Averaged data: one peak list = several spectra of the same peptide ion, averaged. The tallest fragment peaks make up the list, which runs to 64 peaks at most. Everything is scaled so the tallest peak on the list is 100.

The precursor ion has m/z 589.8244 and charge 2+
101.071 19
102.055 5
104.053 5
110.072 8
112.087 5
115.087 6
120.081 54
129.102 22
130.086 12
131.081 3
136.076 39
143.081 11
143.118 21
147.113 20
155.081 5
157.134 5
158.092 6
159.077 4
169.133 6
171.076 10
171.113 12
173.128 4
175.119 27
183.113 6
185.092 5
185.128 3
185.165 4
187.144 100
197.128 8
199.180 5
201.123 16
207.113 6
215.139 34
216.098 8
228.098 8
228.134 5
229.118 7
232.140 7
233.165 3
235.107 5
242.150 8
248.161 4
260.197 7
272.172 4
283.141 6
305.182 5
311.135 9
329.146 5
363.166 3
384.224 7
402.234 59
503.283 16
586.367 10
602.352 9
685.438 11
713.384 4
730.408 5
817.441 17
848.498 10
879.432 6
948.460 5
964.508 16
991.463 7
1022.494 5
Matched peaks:
ion	m/z
imm Q	101.071
imm F	120.081
y1-H2O	129.102
y1-NH3	130.086
int(GT-CO)	131.081
y1	147.113
int(PG)	155.081
int(GT)	159.077
int(VT-CO)	173.128
int(VT-H2O)	183.113
a2	187.144
b2-H2O	197.128
int(VT)	201.123
int(FS-CO)	207.113
b2	215.139
int(SQ)	216.098
int(QV)	228.134
int(FS)	235.107
y2	248.161
y3	305.182
int(FSQ)	363.166
y4-H2O	384.224
y4	402.234
y5	503.283
y6	602.352
y7-NH3	713.384
y7	730.408
y8	817.441
y9	964.508
Top hit: TLFSQVTPGTK
Match probability: 99%
Modified residues: none; Formula: C53H87N13O17; Bond coverage: 9 of 10; Protein match: Probable L,D-transpeptidase YcfS (ycfS, P75954); Residues: 227-237; Residues whose order the peaks leave open: T1-L2

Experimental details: Sample origin: Escherichia coli. Fragmentation used: HCD.